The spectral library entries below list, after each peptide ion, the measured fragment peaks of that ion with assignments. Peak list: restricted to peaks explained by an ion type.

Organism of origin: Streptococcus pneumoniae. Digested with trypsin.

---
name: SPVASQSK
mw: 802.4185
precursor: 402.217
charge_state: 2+
ms2:
  129.1026: 6  # y1-H2O
  130.0866: 2  # y1-NH3
  143.1183: 2  # internal VA-CO
  157.0975: 42  # a2
  169.1340: 25  # internal PV-CO
  171.1133: 4  # internal VA
  185.0926: 25  # b2
  197.1290: 10  # internal PV
  198.0879: 2  # internal SQ-H2O
  216.0986: 7  # internal SQ
  216.1349: 4  # y2-H2O
  234.1456: 19  # y2
  258.1458: 1  # internal VAS
  266.1508: 5  # b3-H2O
  268.1665: 3  # internal PVA
  269.1255: 2  # internal ASQ-H2O
  284.1615: 6  # b3
  285.1205: 1  # internal SQS-H2O
  287.1360: 2  # internal ASQ
  303.1309: 3  # internal SQS
  344.1941: 5  # y3-H2O
  345.1780: 8  # y3-NH3
  349.6967: 2  # y7-H2O^2
  355.1990: 3  # b4
  358.7019: 33  # y7^2
  362.2047: 6  # y3
  374.1684: 4  # internal ASQS
  386.2048: 2  # internal VASQ
  393.2130: 1  # prec-H2O^2
  431.2267: 3  # y4-H2O
  432.2106: 1  # y4-NH3
  449.2370: 31  # y4
  483.2577: 1  # internal PVASQ
  502.2638: 11  # y5-H2O
  520.2740: 100  # y5
  601.3323: 6  # y6-H2O
  619.3423: 79  # y6
  716.3956: 7  # y7
ID confidence: 0.99